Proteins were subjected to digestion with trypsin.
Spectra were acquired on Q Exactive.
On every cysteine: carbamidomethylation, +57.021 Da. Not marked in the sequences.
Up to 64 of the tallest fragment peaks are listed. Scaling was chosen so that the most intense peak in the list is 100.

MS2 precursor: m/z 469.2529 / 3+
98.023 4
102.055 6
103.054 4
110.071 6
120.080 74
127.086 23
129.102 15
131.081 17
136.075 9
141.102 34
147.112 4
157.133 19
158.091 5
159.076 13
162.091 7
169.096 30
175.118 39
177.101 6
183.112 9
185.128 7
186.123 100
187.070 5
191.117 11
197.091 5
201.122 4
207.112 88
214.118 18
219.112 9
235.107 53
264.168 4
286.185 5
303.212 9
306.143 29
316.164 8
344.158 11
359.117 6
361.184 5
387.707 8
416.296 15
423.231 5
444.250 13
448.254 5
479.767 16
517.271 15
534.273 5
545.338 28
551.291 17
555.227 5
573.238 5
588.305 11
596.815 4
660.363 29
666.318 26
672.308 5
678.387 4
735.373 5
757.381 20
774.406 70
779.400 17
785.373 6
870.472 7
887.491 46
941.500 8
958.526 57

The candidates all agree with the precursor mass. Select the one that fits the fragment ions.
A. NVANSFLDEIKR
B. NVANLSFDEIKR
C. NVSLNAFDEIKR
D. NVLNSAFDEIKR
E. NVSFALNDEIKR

Answer E: NVSFALNDEIKR. Matched b and y ions per candidate: 7 for A, 7 for B, 7 for C, 7 for D and 13 for E.

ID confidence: very strong, 99%
Annotated peaks:
immonium E	102.055
immonium F	120.080
internal-AL-CO	157.133
y1-NH3	158.091
y1	175.118
internal-AL	185.128
a2	186.123
internal-FA-CO	191.117
b2-NH3	197.091
internal-SF-CO	207.112
b2	214.118
internal-FA	219.112
internal-SF	235.107
y4-H2O²⁺	264.168
y2-NH3	286.185
y2	303.212
internal-SFA	306.143
internal-NDE	359.117
y6²⁺	387.707
y3	416.296
y7²⁺	444.250
y8²⁺	479.767
y4	545.338
y10-NH3²⁺	588.305
y10²⁺	596.815
y5	660.363
y6-NH3	757.381
y6	774.406
y7-NH3	870.472
y7	887.491
y8-NH3	941.500
y8	958.526